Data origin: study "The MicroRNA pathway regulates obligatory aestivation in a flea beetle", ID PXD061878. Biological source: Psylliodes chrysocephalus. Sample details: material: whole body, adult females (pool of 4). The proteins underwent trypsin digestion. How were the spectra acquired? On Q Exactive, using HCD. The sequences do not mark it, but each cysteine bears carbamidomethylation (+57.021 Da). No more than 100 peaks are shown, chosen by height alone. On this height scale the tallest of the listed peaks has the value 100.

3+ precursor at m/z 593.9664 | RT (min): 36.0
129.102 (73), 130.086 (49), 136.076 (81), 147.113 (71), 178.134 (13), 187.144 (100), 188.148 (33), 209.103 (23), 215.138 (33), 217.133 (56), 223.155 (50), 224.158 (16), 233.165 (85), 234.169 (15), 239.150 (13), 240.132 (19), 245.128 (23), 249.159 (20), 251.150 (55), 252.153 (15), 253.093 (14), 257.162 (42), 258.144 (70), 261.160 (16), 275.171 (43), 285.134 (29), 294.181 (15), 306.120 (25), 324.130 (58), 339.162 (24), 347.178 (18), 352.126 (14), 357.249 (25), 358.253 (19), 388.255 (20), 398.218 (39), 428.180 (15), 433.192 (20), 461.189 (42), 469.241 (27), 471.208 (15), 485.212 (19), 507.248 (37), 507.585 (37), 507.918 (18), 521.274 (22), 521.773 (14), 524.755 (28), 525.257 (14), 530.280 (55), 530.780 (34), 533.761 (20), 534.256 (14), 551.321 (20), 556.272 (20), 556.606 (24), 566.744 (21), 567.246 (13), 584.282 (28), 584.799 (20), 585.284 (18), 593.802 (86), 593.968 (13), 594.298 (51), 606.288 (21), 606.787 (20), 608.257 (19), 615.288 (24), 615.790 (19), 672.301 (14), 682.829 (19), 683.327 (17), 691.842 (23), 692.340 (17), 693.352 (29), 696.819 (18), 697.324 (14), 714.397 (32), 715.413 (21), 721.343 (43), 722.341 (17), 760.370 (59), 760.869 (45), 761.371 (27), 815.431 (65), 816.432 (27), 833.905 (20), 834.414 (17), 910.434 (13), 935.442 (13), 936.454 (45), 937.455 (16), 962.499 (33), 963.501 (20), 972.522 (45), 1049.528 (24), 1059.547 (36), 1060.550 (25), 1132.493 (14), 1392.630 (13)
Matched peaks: 147.113 (y1 +K), 275.171 (y2 +Q), 388.255 (y3 +I), 551.321 (y4 +Y), 815.431 (y6 +TY), 962.499 (y7 +F), 1059.547 (y8 +P), 530.280 (y8²⁺), 691.842 (y11²⁺ +ADH), 760.370 (y12²⁺ +H), 507.248 (y12³⁺), 833.905 (y13²⁺ +F), 556.272 (y13³⁺), 261.160 (b2 +IF), 398.218 (b3 +H), 584.282 (b5 +AD), 721.343 (b6 +H), 533.761 (b9²⁺ +PFT), 615.288 (b10²⁺ +Y), 1392.630 (b11 +Y), 696.819 (b11²⁺), 129.102 (y1-H2O), 130.086 (y1-NH3), 257.162 (y2-H2O), 258.144 (y2-NH3), 521.274 (y8-H2O²⁺), 682.829 (y11-H2O²⁺), 524.755 (b9-H2O²⁺), 606.288 (b10-H2O²⁺), 233.165 (a2), 693.352 (a6), 593.968 (precursor³⁺), 209.103 (HA internal), 217.133 (PF-CO internal), 245.128 (PF internal), 253.093 (DH internal), 285.134 (FH internal), 324.130 (HAD internal), 428.180 (TYY internal), 461.189 (HADH internal), 672.301 (PFTYY internal), 136.076 (Imm-Y), 234.169 (a2+i), 507.585 (y12³⁺+i), 507.918 (y12³⁺+2i), 521.773 (y8-H2O²⁺+i), 525.257 (b9-H2O²⁺+i), 530.780 (y8²⁺+i), 556.606 (y13³⁺+i), 585.284 (b5+i), 606.787 (b10-H2O²⁺+i), 615.790 (b10²⁺+i), 683.327 (y11-H2O²⁺+i), 692.340 (y11²⁺+i), 697.324 (b11²⁺+i), 722.341 (b6+i), 760.869 (y12²⁺+i), 761.371 (y12²⁺+2i), 816.432 (y6+i), 834.414 (y13²⁺+i), 963.501 (y7+i), 1060.550 (y8+i)
Best candidate: IFHADHPFTYYIQK (0.99)
Precursor mass error: -0.4 ppm | Share of listed intensity explained: 65% | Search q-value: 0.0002 | Residues the ladder does not order: A4-D5